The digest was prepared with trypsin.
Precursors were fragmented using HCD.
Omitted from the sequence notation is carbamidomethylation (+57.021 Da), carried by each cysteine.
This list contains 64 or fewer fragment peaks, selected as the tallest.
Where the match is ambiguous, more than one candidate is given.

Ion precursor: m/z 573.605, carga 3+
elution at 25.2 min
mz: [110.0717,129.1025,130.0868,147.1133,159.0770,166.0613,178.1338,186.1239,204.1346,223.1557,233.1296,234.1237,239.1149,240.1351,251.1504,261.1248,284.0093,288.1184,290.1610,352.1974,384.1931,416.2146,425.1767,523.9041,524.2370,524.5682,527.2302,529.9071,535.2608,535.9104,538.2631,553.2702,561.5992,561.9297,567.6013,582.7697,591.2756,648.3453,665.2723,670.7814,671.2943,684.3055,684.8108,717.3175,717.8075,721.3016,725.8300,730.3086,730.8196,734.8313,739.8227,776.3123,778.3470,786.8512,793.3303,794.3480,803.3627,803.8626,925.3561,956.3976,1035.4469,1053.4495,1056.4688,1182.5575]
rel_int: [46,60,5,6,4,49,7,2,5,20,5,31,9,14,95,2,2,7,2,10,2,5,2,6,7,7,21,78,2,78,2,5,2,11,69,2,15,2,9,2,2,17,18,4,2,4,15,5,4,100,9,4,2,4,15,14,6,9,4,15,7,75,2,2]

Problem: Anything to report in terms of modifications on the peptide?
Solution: Yes. On the peptide: deamidation on N11.

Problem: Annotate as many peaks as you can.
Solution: 147.1133: y1 +K | 204.1346: y2 +G | 956.3976: y8 | 1053.4495: y9 +P | 527.2302: y9++ | 591.2756: y10++ +K | 684.3055: y12++ +GE | 734.8313: y13++ +T | 803.3627: y14++ +H | 535.9104: y14+++ | 251.1504: b2 +IH | 352.1974: b3 +T | 538.2631: b5 +GE | 786.8512: b14++ | 129.1025: y1-H2O | 130.0868: y1-NH3 | 186.1239: y2-H2O | 725.8300: y13-H2O++ | 648.3453: b6-H2O | 223.1557: a2 | 567.6013: prec-H2O+++ | 159.0770: int(TG) | 239.1149: int(HT) | 288.1184: int(TGE) | 416.2146: int(TGEK) | 425.1767: int(HTGE) | 110.0717: immonium H | 684.8108: y12++ isotope | 803.8626: y14++ isotope

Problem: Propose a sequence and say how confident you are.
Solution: IHTGEKPFICN[Deamidated]GCGK, probability 99%